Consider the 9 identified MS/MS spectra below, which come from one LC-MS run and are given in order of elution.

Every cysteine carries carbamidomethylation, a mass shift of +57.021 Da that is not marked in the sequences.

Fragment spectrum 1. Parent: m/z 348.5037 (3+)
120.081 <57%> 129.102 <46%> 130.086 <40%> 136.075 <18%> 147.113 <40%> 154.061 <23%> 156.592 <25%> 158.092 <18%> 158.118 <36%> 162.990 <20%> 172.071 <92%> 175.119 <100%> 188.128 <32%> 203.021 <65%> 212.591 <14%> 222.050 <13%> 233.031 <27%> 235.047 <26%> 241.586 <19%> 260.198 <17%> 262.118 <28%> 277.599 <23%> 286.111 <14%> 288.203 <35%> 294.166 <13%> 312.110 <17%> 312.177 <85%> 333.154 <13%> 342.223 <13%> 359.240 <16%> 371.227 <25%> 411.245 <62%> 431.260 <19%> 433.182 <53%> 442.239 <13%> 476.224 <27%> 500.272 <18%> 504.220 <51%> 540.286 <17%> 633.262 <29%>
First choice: [Acetyl]-EFNAEVHR - 90%
Chemical formula: C45H66N14O15
Peak annotations: 120.081 immonium F; 156.592 y2(2+); 158.092 y1-NH3; 175.119 y1; 294.166 y2-H2O; 312.177 y2; 333.154 internal-FNA; 411.245 y3; 540.286 y4

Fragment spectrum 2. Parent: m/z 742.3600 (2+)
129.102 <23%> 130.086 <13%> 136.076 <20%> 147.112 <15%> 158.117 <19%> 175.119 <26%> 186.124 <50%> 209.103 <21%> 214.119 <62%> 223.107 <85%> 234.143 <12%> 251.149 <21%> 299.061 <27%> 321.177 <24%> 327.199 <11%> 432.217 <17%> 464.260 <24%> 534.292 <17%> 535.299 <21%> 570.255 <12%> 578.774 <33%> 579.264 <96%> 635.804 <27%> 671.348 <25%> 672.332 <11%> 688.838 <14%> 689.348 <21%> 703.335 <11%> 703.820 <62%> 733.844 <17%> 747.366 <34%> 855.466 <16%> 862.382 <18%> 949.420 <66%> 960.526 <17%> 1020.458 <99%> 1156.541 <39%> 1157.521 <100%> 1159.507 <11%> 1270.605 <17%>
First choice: NVIHASDSVEGAQ[Deamidated]R - 99%
Chemical formula: C60H98N20O24
Peak annotations: 175.119 y1; 186.124 a2; 209.103 internal-HA; 214.119 b2; 251.149 internal-IH; 327.199 b3; 432.217 y4; 464.260 b4; 535.299 b5; 570.255 y11-H2O(2+); 579.264 y11(2+); 635.804 y12(2+); 733.844 precursor-NH3(2+); 747.366 y7; 862.382 y8; 949.420 y9; 1020.458 y10; 1157.521 y11; 1270.605 y12

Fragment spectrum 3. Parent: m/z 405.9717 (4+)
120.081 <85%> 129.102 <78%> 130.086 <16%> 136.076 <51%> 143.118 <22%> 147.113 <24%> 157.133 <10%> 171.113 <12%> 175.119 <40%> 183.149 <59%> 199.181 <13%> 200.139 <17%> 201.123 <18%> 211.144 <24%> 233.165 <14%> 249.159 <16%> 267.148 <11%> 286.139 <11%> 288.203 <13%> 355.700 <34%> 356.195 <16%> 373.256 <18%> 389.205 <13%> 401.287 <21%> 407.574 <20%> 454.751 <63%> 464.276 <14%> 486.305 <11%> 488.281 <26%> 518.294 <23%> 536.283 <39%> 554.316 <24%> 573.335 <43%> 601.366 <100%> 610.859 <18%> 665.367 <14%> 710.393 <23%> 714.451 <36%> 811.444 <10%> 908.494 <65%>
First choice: DN[Deamidated]GLLAKPTHGDIIR - 99%
Chemical formula: C70H117N21O23
Peak annotations: 175.119 y1; 286.139 internal-N[Deamidated]GL; 288.203 y2; 355.700 y6(2+); 401.287 y3; 407.574 y11(3+); 454.751 y8(2+); 464.276 y13(3+); 554.316 y10(2+); 573.335 y5; 610.859 y11(2+); 710.393 y6; 811.444 y7; 908.494 y8

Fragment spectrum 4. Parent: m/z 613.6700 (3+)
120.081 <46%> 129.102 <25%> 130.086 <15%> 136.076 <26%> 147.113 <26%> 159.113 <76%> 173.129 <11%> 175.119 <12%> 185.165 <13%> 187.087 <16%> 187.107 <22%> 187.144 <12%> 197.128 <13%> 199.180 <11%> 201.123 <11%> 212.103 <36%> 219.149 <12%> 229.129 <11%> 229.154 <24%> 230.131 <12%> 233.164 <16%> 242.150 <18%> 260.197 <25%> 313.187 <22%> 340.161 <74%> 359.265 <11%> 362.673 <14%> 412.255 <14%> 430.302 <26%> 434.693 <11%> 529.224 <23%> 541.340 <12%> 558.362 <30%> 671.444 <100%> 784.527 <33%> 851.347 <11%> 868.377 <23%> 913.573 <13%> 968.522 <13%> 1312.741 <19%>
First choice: SVPNQPSTNEILQAVLK as its M+1 isotope - 90%
Chemical formula: C80H136N22O27
Peak annotations: 129.102 y1-H2O; 130.086 y1-NH3; 147.113 y1; 159.113 a2; 187.107 b2; 197.128 internal-VP; 212.103 internal-PN; 242.150 internal-LQ; 260.197 y2; 313.187 internal-LQA; 340.161 internal-PNQ; 359.265 y3; 412.255 internal-LQAV; 430.302 y4; 529.224 internal-PSTNE; 541.340 y5-NH3; 558.362 y5; 671.444 y6; 784.527 y7; 913.573 y8; 1312.741 y12

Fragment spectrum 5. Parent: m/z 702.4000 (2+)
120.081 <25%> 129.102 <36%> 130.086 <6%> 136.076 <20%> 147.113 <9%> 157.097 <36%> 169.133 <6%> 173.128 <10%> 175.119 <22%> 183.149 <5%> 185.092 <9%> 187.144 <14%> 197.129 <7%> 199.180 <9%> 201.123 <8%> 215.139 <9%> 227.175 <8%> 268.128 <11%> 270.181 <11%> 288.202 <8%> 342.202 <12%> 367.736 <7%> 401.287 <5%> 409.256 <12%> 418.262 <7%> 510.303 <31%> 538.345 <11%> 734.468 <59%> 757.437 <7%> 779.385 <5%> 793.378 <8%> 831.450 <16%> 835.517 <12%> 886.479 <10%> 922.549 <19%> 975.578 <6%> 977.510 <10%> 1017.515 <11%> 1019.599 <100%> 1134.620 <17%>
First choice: [Carbamyl]-LLDPSTPVHILR - 99%
Chemical formula: C63H106N18O18
Peak annotations: 129.102 a1; 157.097 b1; 169.133 internal-PV-CO; 175.119 y1; 185.092 internal-PS; 197.129 internal-PV; 199.180 internal-IL-CO; 227.175 internal-IL; 270.181 b2; 288.202 y2; 367.736 y6(2+); 401.287 y3; 409.256 y7-H2O(2+); 418.262 y7(2+); 510.303 y9(2+); 538.345 y4; 734.468 y6; 835.517 y7; 922.549 y8; 1019.599 y9; 1134.620 y10

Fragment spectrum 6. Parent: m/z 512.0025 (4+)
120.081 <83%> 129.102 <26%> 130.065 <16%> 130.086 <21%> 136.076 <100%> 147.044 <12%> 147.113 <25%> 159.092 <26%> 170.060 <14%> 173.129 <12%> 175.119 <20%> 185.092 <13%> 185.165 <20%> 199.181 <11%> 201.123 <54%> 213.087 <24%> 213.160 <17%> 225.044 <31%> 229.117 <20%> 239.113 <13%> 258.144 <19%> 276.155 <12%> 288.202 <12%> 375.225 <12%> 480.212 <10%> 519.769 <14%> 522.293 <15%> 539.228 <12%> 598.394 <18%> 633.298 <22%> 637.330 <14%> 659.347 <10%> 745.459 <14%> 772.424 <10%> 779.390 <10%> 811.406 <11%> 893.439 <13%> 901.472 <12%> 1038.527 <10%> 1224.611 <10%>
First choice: YPDLANFWHELHFVEK - 99%
Chemical formula: C99H133N23O25
Peak annotations: 120.081 immonium F; 129.102 y1-H2O; 130.065 y2-NH3(2+); 130.086 y1-NH3; 136.076 immonium Y; 147.113 y1; 159.092 immonium W; 185.092 internal-PD-CO; 201.123 internal-DL-CO; 213.087 internal-PD; 229.117 internal-DL; 258.144 y2-H2O; 276.155 y2; 375.225 y3; 519.769 y8(2+); 522.293 y4; 659.347 y5; 772.424 y6; 901.472 y7; 1038.527 y8; 1224.611 y9

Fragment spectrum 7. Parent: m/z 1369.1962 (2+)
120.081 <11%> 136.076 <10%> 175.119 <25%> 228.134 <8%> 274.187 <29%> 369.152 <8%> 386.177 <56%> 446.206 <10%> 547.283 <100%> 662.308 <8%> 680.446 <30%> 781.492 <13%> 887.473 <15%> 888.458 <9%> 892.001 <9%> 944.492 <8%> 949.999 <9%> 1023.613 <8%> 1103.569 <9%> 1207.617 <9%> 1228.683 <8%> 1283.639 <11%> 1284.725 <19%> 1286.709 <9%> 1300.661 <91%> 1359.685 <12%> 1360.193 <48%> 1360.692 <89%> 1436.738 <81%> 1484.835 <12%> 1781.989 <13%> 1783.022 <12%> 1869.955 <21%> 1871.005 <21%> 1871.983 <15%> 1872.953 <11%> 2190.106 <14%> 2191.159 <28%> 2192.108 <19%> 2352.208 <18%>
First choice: RNDFQLIGIQDGYLSLLQDSGEVR as its M+1 isotope - 90%
Chemical formula: C119H190N34O40
Peak annotations: 120.081 immonium F; 136.076 immonium Y; 175.119 y1; 274.187 y2; 369.152 b3-NH3; 386.177 b3; 547.283 y5; 662.308 y6; 887.473 b7; 944.492 b8; 1103.569 y10; 1283.639 b11-NH3; 1300.661 b11; 1359.685 precursor-H2O(2+); 1360.193 precursor-NH3(2+); 1360.692 precursor-NH3(2+)+i; 1436.738 y13; 2190.106 b19

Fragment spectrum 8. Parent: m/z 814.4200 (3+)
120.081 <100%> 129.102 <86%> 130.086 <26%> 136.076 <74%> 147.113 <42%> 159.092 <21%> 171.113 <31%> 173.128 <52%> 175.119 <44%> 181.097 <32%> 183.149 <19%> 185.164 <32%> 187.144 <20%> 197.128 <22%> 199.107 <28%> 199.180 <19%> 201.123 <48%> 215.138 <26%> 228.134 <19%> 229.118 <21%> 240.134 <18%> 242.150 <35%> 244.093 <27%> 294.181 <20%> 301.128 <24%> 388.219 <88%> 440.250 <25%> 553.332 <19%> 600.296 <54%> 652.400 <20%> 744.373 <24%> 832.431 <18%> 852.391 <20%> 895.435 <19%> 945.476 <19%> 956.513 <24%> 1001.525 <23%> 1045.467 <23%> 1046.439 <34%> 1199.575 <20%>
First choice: PTLQLVYQAVQALYHDPDPSGK as its M+1 isotope - 90%
Chemical formula: C111H170N28O34
Peak annotations: 129.102 y1-H2O; 130.086 y1-NH3; 136.076 immonium Y; 147.113 y1; 171.113 a2; 181.097 b2-H2O; 199.107 b2; 294.181 b3-H2O; 388.219 y4; 440.250 b4; 553.332 b5; 600.296 y6; 652.400 b6; 852.391 y8; 1199.575 y11

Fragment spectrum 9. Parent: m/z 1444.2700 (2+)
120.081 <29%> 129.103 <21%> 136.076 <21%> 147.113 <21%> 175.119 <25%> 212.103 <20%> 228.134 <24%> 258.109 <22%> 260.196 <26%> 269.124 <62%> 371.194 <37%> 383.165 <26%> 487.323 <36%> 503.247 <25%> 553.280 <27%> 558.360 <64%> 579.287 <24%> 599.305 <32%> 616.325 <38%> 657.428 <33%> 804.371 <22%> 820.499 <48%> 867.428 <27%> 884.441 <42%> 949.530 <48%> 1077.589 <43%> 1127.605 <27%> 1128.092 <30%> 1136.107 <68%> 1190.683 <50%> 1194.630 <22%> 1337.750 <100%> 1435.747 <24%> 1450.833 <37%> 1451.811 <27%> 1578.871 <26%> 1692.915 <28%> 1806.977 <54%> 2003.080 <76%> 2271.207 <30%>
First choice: ISTSLNPGNPVNNQIFLQEYVANLLK as its M+1 isotope - 90%
Chemical formula: C130H208N34O40
Peak annotations: 120.081 immonium F; 129.103 y1-H2O; 136.076 immonium Y; 147.113 y1; 212.103 internal-NP; 228.134 internal-LN; 258.109 internal-QE; 260.196 y2; 269.124 internal-NPG; 371.194 b4-H2O; 383.165 internal-NPGN; 487.323 y4; 558.360 y5; 579.287 internal-PGNPVN; 599.305 b6-NH3; 616.325 b6; 657.428 y6; 820.499 y7; 867.428 b9-NH3; 884.441 b9; 949.530 y8; 1077.589 y9; 1127.605 y20-NH3(2+); 1136.107 y20(2+); 1190.683 y10; 1194.630 b12; 1337.750 y11; 1450.833 y12; 1578.871 y13; 1692.915 y14; 1806.977 y15; 2003.080 y17; 2271.207 y20

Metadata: Sample origin: Homo sapiens. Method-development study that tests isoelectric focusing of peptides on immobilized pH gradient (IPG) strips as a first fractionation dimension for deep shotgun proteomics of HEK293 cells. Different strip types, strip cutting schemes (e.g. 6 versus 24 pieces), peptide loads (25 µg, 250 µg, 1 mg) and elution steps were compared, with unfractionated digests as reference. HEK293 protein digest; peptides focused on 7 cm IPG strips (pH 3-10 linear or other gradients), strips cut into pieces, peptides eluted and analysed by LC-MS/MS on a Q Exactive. The sample: run type: fraction series; strain: HEK293; material: cells; dose: 250 µg peptide; fraction: 04. Protein cleavage by trypsin. Which fragmentation method? HCD.